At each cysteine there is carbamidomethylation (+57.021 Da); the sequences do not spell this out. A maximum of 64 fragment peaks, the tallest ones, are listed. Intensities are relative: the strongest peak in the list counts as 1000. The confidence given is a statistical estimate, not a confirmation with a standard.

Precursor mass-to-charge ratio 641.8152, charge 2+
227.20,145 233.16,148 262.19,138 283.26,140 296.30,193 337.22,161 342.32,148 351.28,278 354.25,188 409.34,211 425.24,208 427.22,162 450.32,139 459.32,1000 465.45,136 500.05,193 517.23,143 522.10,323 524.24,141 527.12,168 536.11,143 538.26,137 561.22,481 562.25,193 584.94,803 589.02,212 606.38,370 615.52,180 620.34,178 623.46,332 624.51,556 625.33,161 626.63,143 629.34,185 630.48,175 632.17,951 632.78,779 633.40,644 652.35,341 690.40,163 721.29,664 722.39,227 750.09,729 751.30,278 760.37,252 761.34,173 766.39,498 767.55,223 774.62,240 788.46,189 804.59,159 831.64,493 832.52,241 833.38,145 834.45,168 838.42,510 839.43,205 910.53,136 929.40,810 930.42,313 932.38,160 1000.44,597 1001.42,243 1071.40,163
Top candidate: NPAAYCGVVGFK 99%
PTMs: only the fixed ones
Chemical formula: C58H87N15O16S
Share of listed intensity explained: 32%
Cleavages seen: 8 of 11
Measured neutral mass: 1281.616 Da
Annotation: 283.26 [b3] | 337.22 [b4-NH3] | 351.28 [y3] | 354.25 [b4] | 450.32 [y4] | 465.45 [y8²⁺] | 517.23 [b5] | 584.94 [y11²⁺] | 606.38 [y6] | 632.78 [parent-H2O²⁺] | 766.39 [y7] | 767.55 [y7+i] | 929.40 [y8] | 930.42 [y8+i] | 932.38 [b9] | 1000.44 [y9] | 1001.42 [y9+i] | 1071.40 [y10]

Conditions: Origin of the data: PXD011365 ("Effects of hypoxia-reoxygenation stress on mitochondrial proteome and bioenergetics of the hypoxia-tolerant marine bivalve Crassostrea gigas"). Sample origin: Magallana gigas. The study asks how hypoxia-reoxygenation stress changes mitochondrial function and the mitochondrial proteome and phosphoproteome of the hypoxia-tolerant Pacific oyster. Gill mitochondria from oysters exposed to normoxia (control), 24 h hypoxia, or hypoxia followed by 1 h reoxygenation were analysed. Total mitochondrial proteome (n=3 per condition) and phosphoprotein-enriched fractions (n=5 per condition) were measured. Conditions of this sample: material: gill mitochondria; extract: phosphoprotein-enriched mitochondrial proteins. Proteolysis: trypsin. The fragment scans are low resolution (about ±0.5 m/z).